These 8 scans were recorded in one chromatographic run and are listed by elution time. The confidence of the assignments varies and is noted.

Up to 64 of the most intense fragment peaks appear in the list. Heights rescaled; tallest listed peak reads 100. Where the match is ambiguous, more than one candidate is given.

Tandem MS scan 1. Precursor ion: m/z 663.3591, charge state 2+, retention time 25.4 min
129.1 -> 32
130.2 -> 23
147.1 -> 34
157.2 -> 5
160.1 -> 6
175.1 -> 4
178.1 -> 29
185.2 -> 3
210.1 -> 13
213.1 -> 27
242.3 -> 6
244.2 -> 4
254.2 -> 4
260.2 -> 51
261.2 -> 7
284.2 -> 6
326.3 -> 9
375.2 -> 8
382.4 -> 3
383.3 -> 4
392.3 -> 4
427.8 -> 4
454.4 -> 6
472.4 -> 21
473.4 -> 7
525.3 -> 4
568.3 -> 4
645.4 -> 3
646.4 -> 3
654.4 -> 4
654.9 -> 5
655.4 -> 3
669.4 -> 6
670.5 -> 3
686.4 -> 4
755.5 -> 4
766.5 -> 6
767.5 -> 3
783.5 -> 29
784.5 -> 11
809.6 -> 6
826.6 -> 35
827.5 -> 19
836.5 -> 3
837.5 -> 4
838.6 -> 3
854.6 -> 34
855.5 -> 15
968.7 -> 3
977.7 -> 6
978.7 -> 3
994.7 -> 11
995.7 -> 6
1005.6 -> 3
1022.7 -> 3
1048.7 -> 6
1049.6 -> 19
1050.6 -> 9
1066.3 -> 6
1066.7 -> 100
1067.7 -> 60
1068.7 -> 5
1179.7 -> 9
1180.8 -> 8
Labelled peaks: none
Proposed peptides: no confident match

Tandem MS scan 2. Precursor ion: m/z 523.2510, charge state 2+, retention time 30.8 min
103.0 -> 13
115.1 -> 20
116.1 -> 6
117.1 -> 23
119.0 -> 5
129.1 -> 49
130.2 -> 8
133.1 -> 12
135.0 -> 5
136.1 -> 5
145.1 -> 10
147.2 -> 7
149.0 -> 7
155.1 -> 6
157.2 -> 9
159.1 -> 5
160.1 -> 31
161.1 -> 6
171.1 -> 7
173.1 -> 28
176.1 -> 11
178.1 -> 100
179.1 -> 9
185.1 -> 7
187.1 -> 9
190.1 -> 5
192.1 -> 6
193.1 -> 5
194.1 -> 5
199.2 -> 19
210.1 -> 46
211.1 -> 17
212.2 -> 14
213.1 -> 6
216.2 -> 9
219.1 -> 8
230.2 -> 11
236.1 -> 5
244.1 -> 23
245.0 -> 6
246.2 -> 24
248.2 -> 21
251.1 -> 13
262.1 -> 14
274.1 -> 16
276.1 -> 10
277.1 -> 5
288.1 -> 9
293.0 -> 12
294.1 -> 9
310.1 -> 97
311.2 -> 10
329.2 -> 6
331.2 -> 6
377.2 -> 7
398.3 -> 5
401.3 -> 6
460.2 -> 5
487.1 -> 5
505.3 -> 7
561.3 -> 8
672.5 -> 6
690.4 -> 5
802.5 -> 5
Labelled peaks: none
Proposed peptides: unidentified

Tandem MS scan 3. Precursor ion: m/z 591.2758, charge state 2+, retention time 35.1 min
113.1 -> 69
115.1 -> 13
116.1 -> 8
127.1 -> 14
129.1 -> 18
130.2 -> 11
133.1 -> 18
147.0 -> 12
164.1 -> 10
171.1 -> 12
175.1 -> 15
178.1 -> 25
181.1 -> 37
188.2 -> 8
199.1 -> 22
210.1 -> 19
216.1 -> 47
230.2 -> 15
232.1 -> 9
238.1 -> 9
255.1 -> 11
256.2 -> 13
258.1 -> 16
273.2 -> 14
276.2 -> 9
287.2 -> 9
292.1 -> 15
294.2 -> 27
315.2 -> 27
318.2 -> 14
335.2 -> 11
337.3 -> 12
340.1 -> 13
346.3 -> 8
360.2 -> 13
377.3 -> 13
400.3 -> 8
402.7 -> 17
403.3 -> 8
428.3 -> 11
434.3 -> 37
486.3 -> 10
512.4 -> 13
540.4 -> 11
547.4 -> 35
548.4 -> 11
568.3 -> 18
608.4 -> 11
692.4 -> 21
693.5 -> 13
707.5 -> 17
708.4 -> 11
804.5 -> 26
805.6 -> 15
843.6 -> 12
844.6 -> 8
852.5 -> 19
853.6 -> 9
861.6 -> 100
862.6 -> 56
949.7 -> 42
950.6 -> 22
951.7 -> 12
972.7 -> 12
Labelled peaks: none
Proposed peptides: not identified

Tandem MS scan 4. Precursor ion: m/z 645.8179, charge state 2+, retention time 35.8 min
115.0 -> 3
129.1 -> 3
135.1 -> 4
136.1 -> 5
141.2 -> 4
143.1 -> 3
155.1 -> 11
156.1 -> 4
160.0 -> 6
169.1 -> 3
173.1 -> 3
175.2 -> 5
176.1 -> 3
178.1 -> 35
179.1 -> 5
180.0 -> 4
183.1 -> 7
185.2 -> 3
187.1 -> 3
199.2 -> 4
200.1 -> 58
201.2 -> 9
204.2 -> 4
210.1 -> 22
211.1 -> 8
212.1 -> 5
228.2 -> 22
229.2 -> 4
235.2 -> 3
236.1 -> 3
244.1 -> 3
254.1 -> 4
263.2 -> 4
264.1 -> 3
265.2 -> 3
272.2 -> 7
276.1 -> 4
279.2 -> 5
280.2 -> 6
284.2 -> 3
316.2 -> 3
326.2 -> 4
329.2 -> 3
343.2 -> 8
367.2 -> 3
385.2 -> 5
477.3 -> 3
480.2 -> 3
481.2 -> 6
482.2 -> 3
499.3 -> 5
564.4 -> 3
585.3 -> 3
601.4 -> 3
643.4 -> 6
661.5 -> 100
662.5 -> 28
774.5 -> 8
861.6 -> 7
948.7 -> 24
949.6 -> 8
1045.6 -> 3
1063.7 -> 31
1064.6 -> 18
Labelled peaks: none
Proposed peptides: no confident match

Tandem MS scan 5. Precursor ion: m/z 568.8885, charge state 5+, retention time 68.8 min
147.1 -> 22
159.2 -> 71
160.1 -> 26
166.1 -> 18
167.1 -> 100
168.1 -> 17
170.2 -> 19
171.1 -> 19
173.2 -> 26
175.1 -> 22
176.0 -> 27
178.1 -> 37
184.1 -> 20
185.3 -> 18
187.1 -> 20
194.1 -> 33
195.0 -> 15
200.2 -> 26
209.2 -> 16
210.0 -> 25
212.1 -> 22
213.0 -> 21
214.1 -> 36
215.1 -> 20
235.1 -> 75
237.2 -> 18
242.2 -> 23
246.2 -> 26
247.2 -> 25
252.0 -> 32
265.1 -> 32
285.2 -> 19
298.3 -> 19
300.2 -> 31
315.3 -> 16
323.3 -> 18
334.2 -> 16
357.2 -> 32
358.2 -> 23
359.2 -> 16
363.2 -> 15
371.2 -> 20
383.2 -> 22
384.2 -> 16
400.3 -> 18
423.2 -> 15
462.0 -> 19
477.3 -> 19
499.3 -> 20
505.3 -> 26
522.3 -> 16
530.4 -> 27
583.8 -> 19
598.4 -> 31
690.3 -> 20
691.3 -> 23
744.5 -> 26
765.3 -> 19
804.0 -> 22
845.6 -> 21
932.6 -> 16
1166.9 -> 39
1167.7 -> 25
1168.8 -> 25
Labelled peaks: 147.1: y1, 159.2: immonium W, 242.2: b2-H2O, 246.2: y2, 323.3: y5^2, 357.2: b3-H2O, 383.2: y3, 505.3: b4-NH3, 522.3: b4, 530.4: y4, 598.4: y16^3, 690.3: b5-H2O, 691.3: b5-NH3, 744.5: y6, 804.0: y14^2, 845.6: y7, 932.6: y8, 1166.9: y10
Proposed peptides: {"QMDFWKPDSVAQIKPHSTVDFHVK": "99%"}
Mods: none
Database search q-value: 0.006
Order not shown by the fragments: Q1-F4, W5-D8, S9-V10, A11-K14, P15-H16

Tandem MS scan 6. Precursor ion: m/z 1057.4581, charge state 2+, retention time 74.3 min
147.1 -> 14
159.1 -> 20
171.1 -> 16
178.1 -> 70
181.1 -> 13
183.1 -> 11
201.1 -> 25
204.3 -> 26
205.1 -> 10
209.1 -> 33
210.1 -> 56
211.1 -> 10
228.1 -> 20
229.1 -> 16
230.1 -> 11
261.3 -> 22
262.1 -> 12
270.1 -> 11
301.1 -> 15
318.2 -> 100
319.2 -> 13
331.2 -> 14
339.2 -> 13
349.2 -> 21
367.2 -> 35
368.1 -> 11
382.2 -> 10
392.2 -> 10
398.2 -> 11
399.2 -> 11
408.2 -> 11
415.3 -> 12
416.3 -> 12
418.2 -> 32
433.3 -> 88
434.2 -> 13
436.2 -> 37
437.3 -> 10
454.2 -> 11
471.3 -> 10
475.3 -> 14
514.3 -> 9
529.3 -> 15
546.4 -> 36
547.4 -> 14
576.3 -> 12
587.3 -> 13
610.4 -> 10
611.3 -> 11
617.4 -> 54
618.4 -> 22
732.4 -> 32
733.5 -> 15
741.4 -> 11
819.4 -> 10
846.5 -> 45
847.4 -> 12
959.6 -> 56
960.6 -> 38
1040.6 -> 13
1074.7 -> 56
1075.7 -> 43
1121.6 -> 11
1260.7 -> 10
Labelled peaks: 147.1: y1, 159.1: immonium W, 204.3: y2, 209.1: b2, 261.3: y3, 318.2: y4, 349.2: b4-H2O, 367.2: b4, 368.1: b4 iso1, 415.3: y5-H2O, 433.3: y5, 434.2: y5 iso1, 436.2: b5-H2O, 454.2: b5, 529.3: y6-NH3, 546.4: y6, 547.4: y6 iso1, 617.4: y7, 618.4: y7 iso1, 732.4: y8, 733.5: y8 iso1, 846.5: y9, 847.4: y9 iso1, 959.6: y10, 960.6: y10 iso1, 1040.6: b10, 1074.7: y11, 1075.7: y11 iso1, 1260.7: y12
Proposed peptides: {"(pyro)-QPGTSGNDNWDLNDALDGGGK": "99%"}
Mods: cyclisation to pyroglutamate on the N-terminus
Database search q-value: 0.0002
Order not shown by the fragments: Q1-P2, G3-T4, G6-N9

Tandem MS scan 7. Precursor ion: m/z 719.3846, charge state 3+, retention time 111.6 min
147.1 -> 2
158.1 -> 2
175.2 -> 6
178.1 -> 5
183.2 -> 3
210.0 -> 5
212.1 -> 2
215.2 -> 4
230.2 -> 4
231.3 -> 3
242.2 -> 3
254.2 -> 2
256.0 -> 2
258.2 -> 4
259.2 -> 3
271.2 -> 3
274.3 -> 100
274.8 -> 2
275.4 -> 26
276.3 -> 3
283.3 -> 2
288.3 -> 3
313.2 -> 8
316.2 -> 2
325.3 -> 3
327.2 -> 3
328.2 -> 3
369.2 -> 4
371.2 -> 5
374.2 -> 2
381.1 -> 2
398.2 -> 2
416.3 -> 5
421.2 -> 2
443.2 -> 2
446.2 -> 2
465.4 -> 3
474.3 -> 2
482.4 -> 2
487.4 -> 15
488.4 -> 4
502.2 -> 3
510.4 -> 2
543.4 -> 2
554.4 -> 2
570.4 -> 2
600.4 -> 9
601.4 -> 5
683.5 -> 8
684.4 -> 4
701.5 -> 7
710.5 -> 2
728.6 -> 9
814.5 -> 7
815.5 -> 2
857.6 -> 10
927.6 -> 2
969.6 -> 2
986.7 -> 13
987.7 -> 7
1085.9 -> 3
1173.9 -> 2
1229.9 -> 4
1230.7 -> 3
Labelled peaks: none
Proposed peptides: no peptide assigned

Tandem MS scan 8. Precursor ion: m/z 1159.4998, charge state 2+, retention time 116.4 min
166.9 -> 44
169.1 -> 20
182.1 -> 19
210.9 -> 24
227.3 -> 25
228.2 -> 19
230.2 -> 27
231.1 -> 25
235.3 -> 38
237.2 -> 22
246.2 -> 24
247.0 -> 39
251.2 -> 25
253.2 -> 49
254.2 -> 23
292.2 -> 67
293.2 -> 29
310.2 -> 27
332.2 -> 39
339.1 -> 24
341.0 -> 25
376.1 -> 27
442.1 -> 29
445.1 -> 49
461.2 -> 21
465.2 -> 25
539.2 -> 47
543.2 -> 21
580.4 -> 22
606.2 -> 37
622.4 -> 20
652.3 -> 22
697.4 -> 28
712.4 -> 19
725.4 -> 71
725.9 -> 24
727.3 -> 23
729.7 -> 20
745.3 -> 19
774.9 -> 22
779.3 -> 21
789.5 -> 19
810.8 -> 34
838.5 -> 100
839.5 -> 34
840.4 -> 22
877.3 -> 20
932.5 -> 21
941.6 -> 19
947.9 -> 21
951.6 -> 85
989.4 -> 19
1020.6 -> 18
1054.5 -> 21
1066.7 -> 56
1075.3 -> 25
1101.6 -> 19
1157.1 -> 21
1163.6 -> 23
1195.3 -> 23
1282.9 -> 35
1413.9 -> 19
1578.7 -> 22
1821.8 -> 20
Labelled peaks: none
Proposed peptides: no reliable match

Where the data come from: Proteolysis was carried out with trypsin. Precursors were fragmented using HCD. MS2 resolution: low (0.5 m/z tolerance).